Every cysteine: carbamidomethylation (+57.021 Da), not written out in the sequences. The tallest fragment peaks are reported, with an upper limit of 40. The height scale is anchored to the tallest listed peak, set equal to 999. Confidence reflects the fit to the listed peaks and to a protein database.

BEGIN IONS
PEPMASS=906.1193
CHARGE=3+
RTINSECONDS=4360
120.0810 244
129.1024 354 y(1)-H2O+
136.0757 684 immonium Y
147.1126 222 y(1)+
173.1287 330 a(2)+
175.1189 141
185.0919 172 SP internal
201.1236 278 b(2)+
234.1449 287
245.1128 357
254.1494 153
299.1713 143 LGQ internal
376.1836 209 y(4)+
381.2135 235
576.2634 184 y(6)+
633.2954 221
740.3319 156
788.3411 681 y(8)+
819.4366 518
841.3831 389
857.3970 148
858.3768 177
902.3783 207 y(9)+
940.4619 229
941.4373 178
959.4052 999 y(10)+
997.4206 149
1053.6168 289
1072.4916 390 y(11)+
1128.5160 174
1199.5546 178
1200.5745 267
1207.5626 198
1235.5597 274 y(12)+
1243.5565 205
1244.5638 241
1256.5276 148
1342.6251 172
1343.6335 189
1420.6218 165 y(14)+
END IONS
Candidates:
#1 SISPIELENTVLGQYIGNPDAEGDGK (prob. 90%)
Calculated mass: 2715.3239 Da
Bonds covered: 10 of 25
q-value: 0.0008
Observed mass: 2715.336 Da
Order taken from the database: S1-I2, S3-L12, G13-Q14, P19-D20, A21-E22, G23-G25

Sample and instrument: Cleavage enzyme: trypsin. Which fragmentation method? HCD.